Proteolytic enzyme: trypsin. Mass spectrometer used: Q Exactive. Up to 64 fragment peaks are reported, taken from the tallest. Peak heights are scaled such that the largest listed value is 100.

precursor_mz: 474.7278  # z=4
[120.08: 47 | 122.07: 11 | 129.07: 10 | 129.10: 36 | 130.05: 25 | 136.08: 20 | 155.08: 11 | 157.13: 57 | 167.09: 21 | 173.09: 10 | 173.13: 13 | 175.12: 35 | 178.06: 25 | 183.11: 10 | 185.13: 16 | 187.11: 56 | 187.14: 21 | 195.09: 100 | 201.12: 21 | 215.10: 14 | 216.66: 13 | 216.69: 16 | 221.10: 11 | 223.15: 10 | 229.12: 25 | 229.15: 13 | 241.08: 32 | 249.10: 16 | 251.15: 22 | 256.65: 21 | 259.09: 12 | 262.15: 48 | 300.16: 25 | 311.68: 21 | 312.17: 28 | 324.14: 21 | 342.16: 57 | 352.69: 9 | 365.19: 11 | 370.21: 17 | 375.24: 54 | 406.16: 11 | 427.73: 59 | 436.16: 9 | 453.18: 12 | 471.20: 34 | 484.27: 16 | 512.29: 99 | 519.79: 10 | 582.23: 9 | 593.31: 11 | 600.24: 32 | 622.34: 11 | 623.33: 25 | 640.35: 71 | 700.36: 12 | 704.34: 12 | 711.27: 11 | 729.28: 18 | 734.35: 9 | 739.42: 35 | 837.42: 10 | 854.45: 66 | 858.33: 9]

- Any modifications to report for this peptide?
  None to report.

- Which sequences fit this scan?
  1) GHFEEEEAIDVQHLSR, probability 99%

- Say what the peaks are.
  120.08 immonium F
157.13 internal-AI-CO
167.09 a2
173.13 internal-LS-CO
175.12 y1
183.11 internal-LS-H2O
185.13 internal-AI
187.11 internal-DV-CO
195.09 b2
201.12 internal-LS
215.10 internal-DV
223.15 internal-HL-CO
229.12 internal-ID
241.08 internal-EE-H2O
251.15 internal-HL
256.65 y4(2+)
259.09 internal-EE
262.15 y2
300.16 internal-AID
311.68 y5-H2O(2+)
312.17 y5-NH3(2+)
324.14 b3-H2O
342.16 b3
370.21 y6(2+)
375.24 y3
406.16 internal-FEE
427.73 y7(2+)
471.20 b4
484.27 y8(2+)
512.29 y4
519.79 y9(2+)
582.23 b5-H2O
600.24 b5
622.34 y5-H2O
623.33 y5-NH3
640.35 y5
711.27 b6-H2O
729.28 b6
739.42 y6
837.42 y7-NH3
854.45 y7
858.33 b7